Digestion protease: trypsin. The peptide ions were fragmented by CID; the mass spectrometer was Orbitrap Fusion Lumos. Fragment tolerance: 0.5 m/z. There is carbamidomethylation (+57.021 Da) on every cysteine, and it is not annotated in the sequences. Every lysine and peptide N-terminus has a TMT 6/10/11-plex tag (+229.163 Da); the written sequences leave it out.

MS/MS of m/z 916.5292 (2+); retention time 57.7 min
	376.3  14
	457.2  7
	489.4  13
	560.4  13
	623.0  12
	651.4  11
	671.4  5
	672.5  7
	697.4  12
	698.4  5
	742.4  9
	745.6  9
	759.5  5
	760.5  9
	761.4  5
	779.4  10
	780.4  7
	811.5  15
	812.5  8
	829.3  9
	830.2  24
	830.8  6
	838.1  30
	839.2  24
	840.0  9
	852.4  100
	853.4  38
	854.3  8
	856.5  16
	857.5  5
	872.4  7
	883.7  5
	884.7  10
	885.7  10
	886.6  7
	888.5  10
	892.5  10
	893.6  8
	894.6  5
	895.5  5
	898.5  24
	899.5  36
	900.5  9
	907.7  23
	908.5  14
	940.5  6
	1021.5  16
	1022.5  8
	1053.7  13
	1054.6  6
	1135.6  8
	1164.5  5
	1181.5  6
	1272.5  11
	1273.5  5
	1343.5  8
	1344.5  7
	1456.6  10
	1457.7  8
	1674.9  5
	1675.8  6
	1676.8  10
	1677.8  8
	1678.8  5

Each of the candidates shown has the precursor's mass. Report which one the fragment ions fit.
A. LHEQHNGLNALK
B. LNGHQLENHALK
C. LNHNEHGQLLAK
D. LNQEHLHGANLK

The answer is B, LNGHQLENHALK. How many b and y ions match? 8 for A, 19 for B, 6 for C and 7 for D.

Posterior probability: 99%
Peak labels: {"376.3": "y1+", "457.2": "b2+", "489.4": "y2+", "560.4": "y3+", "651.4": "b4+", "672.5": "b10++", "697.4": "y4+", "698.4": "y4+ isotope", "745.6": "y11++", "779.4": "b5+", "811.5": "y5+", "812.5": "y5+ isotope", "892.5": "b6+", "907.7": "precursor-H2O++", "940.5": "y6+", "1021.5": "b7+", "1022.5": "b7+ isotope", "1053.7": "y7+", "1054.6": "y7+ isotope", "1135.6": "b8+", "1181.5": "y8+", "1272.5": "b9+", "1273.5": "b9+ isotope", "1456.6": "b11+", "1457.7": "b11+ isotope"}